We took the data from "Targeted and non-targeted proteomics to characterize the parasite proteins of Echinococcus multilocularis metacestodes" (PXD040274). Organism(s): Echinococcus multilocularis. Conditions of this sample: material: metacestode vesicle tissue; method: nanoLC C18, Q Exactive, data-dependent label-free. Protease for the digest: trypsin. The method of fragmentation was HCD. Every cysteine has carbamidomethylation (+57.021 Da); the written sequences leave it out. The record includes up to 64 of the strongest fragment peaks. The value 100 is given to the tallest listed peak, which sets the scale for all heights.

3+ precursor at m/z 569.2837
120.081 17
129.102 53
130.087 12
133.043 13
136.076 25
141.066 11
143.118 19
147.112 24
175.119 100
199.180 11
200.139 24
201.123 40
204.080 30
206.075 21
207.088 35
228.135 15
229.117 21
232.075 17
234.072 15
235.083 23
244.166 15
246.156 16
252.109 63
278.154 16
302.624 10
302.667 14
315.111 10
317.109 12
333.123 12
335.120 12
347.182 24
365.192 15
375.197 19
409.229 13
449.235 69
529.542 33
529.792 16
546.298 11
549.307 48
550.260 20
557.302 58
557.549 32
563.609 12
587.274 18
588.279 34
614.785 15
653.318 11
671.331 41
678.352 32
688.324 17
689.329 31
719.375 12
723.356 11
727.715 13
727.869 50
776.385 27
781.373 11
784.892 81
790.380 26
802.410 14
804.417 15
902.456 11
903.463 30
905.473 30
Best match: HNLLESDVQSHRDR (prob. 99%)
Formula: C69H112N26O25; Explained intensity: 34%; Bonds covered: 7 of 13; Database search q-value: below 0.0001; Species: Echinococcus multilocularis; Neutral mass: 1704.829 Da; Order not fixed by the main ion series: S6-D7, V8-D13
Identified fragments:
175.119 → y1
235.083 → b2-17
252.109 → b2
347.182 → b3-18
365.192 → b3
449.235 → y7^2
550.260 → y9^2
563.609 → parent-17^3
614.785 → y10^2
671.331 → y11^2
727.869 → y12^2
776.385 → y13-17^2
781.373 → y6-17
784.892 → y13^2